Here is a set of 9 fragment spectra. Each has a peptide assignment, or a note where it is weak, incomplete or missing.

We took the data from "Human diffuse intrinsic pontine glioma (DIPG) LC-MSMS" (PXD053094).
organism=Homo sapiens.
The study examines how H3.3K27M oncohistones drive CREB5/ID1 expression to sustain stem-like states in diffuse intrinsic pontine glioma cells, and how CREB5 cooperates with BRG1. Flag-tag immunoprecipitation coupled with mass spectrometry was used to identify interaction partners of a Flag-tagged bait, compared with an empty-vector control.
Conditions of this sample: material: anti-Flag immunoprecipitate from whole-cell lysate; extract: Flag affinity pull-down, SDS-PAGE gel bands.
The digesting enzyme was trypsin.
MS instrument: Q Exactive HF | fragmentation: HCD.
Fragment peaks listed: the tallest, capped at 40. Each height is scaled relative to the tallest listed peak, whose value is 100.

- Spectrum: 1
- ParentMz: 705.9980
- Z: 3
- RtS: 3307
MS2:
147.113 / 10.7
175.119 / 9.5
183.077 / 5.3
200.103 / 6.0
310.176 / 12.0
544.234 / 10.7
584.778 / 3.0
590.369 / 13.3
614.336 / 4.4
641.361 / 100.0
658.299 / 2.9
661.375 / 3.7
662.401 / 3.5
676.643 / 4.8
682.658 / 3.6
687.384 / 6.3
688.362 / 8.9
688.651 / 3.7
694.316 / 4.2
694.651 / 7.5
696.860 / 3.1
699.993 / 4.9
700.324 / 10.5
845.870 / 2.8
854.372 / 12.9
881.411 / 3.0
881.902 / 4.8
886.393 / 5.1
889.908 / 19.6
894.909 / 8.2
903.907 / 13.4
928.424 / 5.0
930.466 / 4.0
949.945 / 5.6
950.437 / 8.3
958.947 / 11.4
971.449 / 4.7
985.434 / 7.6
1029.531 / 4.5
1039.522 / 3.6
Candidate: AQQNNVEHKVETFSGVYK + a calcium ion in place of two protons (+37.947 Da) (site open) (prob. 0.40)
Marked peaks: y1 at 147.113, b2-NH3 at 183.077, b2 at 200.103, y2 at 310.176, b9^2 at 544.234, precursor-H2O^3 at 699.993, precursor-NH3^3 at 700.324, b15-NH3^2 at 845.870, b15^2 at 854.372, y15-NH3^2 at 886.393, y15^2 at 894.909, b16^2 at 903.907, y8 at 930.466, y16-H2O^2 at 949.945, y16-NH3^2 at 950.437, y16^2 at 958.947, b17^2 at 985.434, y9 at 1029.531

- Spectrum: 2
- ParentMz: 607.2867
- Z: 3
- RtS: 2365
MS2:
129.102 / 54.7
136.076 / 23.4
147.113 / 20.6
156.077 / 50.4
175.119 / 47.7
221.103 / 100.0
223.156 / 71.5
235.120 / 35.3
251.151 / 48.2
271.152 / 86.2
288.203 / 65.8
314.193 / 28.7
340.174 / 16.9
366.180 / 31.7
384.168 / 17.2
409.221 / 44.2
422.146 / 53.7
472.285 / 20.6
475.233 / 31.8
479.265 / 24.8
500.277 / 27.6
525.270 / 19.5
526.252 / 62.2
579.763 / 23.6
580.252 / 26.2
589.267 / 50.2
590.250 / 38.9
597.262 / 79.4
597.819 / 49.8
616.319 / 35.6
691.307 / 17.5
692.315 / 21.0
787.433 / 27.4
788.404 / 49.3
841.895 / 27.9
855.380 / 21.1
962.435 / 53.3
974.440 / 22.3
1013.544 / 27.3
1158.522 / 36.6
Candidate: HPSKPDPSGE[Methyl]C[Carbamidomethyl]NPDLR (prob. 0.35)
Marked peaks: y1 at 175.119, b2 at 235.120, y2 at 288.203, y4 at 500.277, y10^2 at 579.763, y15^2 at 841.895, y8 at 974.440, y10 at 1158.522

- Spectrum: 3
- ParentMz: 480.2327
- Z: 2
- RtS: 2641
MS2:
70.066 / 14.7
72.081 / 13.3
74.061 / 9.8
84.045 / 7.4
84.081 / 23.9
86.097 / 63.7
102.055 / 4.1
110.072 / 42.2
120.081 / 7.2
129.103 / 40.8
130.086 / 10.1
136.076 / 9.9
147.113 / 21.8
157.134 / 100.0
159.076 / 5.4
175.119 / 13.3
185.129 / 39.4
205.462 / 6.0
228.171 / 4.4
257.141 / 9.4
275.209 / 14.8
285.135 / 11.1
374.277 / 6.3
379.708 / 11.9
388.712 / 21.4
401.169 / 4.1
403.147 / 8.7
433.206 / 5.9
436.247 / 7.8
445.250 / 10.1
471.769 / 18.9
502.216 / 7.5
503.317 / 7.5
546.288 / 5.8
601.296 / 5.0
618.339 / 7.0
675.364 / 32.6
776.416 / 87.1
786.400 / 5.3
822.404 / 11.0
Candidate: HFELGGD[Carbamidomethyl]K (prob. 0.70)
Marked peaks: immonium E-H2O at 84.045, immonium K-NH3 at 84.081, immonium L/I at 86.097, immonium E at 102.055, immonium H at 110.072, immonium F at 120.081, y1-H2O at 129.103, y1-NH3 at 130.086, y1 at 147.113, a2 at 257.141, b2 at 285.135, y4 at 433.206, y5 at 546.288, y7 at 822.404

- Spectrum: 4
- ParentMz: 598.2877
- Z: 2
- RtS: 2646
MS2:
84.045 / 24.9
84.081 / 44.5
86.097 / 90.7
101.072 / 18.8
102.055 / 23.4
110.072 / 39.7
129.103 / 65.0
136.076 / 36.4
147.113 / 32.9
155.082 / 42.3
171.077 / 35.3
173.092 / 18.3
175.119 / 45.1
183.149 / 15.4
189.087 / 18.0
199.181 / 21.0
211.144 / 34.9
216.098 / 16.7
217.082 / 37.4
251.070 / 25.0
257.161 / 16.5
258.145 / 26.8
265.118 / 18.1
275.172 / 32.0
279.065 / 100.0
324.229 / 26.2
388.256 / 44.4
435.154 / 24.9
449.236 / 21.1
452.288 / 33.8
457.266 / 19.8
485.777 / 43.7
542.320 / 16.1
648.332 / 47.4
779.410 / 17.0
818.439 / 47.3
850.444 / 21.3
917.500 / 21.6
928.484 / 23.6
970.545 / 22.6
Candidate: DM[Dioxidation]VGIAQTGSGK (prob. 0.85)
Marked peaks: immonium Q-NH3 at 84.045, immonium K-NH3 at 84.081, immonium L/I at 86.097, immonium Q at 101.072, y1-H2O at 129.103, y1 at 147.113, a2 at 251.070, b2 at 279.065, b4 at 435.154, y5 at 449.236, y7 at 648.332, y9 at 818.439, y10 at 917.500

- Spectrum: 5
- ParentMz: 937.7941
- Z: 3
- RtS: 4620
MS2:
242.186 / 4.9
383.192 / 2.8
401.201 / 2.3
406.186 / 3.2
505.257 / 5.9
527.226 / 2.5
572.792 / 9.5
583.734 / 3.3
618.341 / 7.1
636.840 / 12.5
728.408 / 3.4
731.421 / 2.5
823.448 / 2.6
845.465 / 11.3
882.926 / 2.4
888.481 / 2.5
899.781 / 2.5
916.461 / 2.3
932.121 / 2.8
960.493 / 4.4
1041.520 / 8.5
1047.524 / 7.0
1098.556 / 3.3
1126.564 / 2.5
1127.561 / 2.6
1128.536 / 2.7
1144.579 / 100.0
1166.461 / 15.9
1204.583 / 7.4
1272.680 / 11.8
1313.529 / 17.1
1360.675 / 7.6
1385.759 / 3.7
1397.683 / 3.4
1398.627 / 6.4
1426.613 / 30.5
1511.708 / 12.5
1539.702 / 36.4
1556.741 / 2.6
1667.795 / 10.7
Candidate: DTEQYEREDFLIKPSDNLIVC[Propionamide]GR (prob. 0.70)
Marked peaks: internal IK at 242.186, y3 at 406.186, y4 at 505.257, y10^2 at 572.792, b9^2 at 583.734, y5 at 618.341, y11^2 at 636.840, y6 at 731.421, y7 at 845.465, b14^2 at 882.926, precursor-NH3^3 at 932.121, y8 at 960.493, y9 at 1047.524, y10-H2O at 1126.564, y10-NH3 at 1127.561, y10 at 1144.579, b9 at 1166.461, y11 at 1272.680, b10 at 1313.529, y12 at 1385.759, a11 at 1398.627, b11 at 1426.613, a12 at 1511.708, b12 at 1539.702, b13 at 1667.795

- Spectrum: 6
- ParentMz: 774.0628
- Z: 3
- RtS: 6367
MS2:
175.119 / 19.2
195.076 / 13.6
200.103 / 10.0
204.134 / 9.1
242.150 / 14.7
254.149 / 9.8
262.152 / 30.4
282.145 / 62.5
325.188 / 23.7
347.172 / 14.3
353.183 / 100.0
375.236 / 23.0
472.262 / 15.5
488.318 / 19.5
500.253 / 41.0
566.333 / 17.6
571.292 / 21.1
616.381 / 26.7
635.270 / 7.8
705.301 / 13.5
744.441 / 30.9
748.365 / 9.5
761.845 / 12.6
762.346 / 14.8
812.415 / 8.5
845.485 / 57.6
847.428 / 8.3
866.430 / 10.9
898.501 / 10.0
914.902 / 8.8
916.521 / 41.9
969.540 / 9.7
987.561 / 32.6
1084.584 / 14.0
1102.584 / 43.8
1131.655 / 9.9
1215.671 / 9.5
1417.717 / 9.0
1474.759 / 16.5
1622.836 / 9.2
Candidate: [Glu->pyro-Glu]-EVAAFAQFGSDLDAATQQLLSR (prob. 0.70)
Marked peaks: y1 at 175.119, internal AQ at 200.103, internal QL at 242.150, a3 at 254.149, y2 at 262.152, b3 at 282.145, a4 at 325.188, internal FAQ at 347.172, b4 at 353.183, y3 at 375.236, y4 at 488.318, b5 at 500.253, b6 at 571.292, y5 at 616.381, y6 at 744.441, y7 at 845.485, y16-H2O^2 at 866.430, y8-H2O at 898.501, y8 at 916.521, y9-H2O at 969.540, y9 at 987.561, y10-H2O at 1084.584, y10 at 1102.584, y11 at 1215.671, y13 at 1417.717, y14 at 1474.759

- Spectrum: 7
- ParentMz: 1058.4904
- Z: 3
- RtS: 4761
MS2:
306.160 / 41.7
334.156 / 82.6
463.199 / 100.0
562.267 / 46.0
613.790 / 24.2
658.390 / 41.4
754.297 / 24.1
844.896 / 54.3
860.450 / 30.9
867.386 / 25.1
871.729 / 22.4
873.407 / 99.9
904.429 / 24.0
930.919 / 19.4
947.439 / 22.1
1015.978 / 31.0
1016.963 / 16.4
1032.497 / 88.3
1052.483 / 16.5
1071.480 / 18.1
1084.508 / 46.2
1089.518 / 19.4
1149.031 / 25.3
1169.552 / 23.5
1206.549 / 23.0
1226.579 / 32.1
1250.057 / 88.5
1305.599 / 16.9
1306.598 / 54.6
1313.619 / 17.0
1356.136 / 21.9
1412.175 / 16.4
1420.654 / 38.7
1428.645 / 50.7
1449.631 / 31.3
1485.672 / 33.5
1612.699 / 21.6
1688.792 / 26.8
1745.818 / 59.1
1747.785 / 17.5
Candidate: FWEVISDEHGIDPTGTYH[Carbamidomethyl]GDSDLQLER (prob. 0.40); alternatively FWEVISDEHGIDPTGTYHGD[Carbamidomethyl]SDLQLER (prob. 0.30)
Marked peaks (top candidate): a2 at 306.160, b2 at 334.156, b3 at 463.199, b4 at 562.267, y10^2 at 613.790, y5 at 658.390, y7 at 860.450, y15^2 at 873.407, y24^3 at 904.429, y16^2 at 930.919, y25^3 at 947.439, y18^2 at 1015.978, y9 at 1032.497, precursor-H2O^3 at 1052.483, b18^2 at 1071.480, y19^2 at 1084.508, y20^2 at 1149.031, y21^2 at 1206.549, y10 at 1226.579, y22^2 at 1250.057, y23^2 at 1306.598, b11 at 1313.619, y24^2 at 1356.136, y25^2 at 1420.654, b12 at 1428.645, y15 at 1745.818

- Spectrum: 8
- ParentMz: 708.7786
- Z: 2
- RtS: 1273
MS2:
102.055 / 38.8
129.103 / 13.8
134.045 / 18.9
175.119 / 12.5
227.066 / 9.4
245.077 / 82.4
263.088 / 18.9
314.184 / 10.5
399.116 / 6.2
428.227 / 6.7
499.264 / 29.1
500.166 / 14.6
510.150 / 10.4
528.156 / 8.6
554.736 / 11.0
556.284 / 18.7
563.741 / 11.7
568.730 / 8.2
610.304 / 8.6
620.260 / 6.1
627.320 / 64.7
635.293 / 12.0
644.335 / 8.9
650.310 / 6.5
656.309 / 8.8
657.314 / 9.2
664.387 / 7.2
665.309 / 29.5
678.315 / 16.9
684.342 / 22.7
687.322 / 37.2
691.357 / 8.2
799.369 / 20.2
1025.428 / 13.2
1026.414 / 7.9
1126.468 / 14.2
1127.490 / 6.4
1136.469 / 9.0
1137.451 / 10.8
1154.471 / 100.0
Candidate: KGQGGAGAGDD[Dehydrated]EEED (prob. 0.55); alternatively KGQGGAGAGDDE[Dehydrated]EED (prob. 0.20); alternatively KGQGGAGAGDDEE[Dehydrated]ED (prob. 0.10)
Marked peaks (top candidate): immonium E at 102.055, y1 at 134.045, internal D[Dehydrated]E at 227.066, y2-H2O at 245.077, y2 at 263.088, b3 at 314.184, internal GDD[Dehydrated]E at 399.116, b5 at 428.227, b6 at 499.264, b7 at 556.284, b13-H2O^2 at 568.730, b8 at 627.320, b9 at 684.342, b10 at 799.369, b12 at 1025.428, a13 at 1126.468, b13-H2O at 1136.469, b13-NH3 at 1137.451, b13 at 1154.471

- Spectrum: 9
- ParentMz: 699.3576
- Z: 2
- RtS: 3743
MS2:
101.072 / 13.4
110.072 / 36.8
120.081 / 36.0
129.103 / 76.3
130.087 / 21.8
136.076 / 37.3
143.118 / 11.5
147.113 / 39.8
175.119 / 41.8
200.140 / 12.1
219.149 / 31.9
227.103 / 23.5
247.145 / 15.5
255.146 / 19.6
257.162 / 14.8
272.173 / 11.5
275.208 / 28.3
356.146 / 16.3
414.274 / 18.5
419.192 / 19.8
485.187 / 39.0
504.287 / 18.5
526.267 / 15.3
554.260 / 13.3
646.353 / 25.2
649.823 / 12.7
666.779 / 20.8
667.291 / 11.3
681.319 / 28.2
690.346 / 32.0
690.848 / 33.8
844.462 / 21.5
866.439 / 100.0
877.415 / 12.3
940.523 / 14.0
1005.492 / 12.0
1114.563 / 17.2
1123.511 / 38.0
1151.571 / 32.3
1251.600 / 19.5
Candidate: VFDGIPPPYDKK plus a sodium ion in place of a proton (+21.982 Da), site not determined (prob. 0.90)
Marked peaks: immonium F at 120.081, y1-H2O at 129.103, y1-NH3 at 130.087, immonium Y at 136.076, y1 at 147.113, a2 at 219.149, b2 at 247.145, y2 at 275.208, b4 at 419.192, y11^2 at 649.823, precursor-H2O^2 at 690.346, precursor-NH3^2 at 690.848, y7 at 866.439, b10 at 1123.511, y10 at 1151.571, b11 at 1251.600